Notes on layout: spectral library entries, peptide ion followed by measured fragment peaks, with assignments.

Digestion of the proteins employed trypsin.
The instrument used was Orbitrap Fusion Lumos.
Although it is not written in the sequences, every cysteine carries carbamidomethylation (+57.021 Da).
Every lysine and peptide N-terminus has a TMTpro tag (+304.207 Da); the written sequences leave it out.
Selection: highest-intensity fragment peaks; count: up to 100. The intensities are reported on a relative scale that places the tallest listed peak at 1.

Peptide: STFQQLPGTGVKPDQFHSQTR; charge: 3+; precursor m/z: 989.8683
* 3024.866(0.024)
* 2982.111(0.103)
* 2648.290(0.032)
* 2646.284(0.049)
* 1959.033(0.397) (y15)
* 1943.020(0.042)
* 1941.983(0.045) (y15-NH3)
* 1911.971(0.036)
* 1905.012(0.042)
* 1904.033(0.029)
* 1861.987(0.066) (y14)
* 1803.918(0.073)
* 1801.908(0.051)
* 1799.885(0.090)
* 1798.904(0.163)
* 1797.892(0.082)
* 1781.874(0.031)
* 1780.882(0.025)
* 1727.861(0.031)
* 1705.898(0.028)
* 1704.921(0.094) (y12 isotope)
* 1703.916(0.058) (y12)
* 1695.924(0.025)
* 1692.935(0.044)
* 1646.897(0.034) (y11)
* 1547.826(0.134) (y10)
* 1418.231(0.051)
* 1406.234(0.362)
* 1404.231(1.000)
* 1403.736(0.255) (b11-NH3)
* 1395.228(0.176)
* 1386.701(0.058)
* 1332.689(0.093)
* 1289.180(0.080) (y20^2+ isotope)
* 1288.681(0.030) (y20^2+)
* 1264.687(0.025) (b9)
* 1164.620(0.057) (y18^2+)
* 1156.104(0.039) (y18-NH3^2+)
* 1155.839(0.030)
* 1115.520(0.843) (y9)
* 1101.089(0.047)
* 1098.491(0.054) (y9-NH3)
* 1092.085(0.050) (y17-NH3^2+)
* 1056.602(0.060)
* 1037.064(0.120) (y16^2+ isotope)
* 1036.559(0.056) (y16^2+)
* 1033.584(0.192) (b14^2+ isotope)
* 1033.080(0.126) (b14^2+)
* 1009.562(0.867) (b6)
* 984.197(0.306) (prec-NH3^3+)
* 980.521(0.906) (y15^2+ isotope)
* 980.020(0.674) (y15^2+)
* 903.439(0.796) (y7)
* 896.478(0.868) (b5)
* 886.416(0.072) (y7-NH3)
* 868.486(0.146) (a5)
* 852.961(0.173) (y12^2+ isotope)
* 852.454(0.123) (y12^2+)
* 848.425(0.045)
* 844.519(0.180) (internal PGTGVK)
* 824.445(0.058)
* 785.448(0.113)
* 775.387(0.082) (y6)
* 774.414(0.181) (y10^2+)
* 768.421(0.437) (b4)
* 745.499(0.027)
* 740.427(0.062) (a4)
* 726.749(0.026)
* 657.387(0.058)
* 640.362(0.336) (b3)
* 639.357(0.025)
* 628.315(0.196) (y5)
* 612.366(0.054) (a3)
* 611.286(0.039) (y5-NH3)
* 589.396(0.027) (internal GVK)
* 505.282(0.035)
* 493.294(0.300) (b2)
* 491.255(0.219) (y4)
* 475.282(0.059) (b2-H2O)
* 465.298(0.037) (a2)
* 448.743(0.070)
* 404.223(0.078) (y3)
* 392.246(0.196) (b1)
* 388.288(0.053)
* 384.715(0.096)
* 377.181(0.036) (internal TFQ)
* 320.685(0.055)
* 311.680(0.034)
* 306.687(0.028)
* 305.214(0.132) (tag ion)
* 276.165(0.050) (y2)
* 276.132(0.036) (internal FQ)
* 274.377(0.025)
* 257.123(0.053) (internal QQ)
* 243.438(0.025)
* 233.180(0.089)
* 230.170(0.109)
* 226.828(0.239)
* 226.812(0.106)
* 175.118(0.086) (y1)
Match probability: 0.99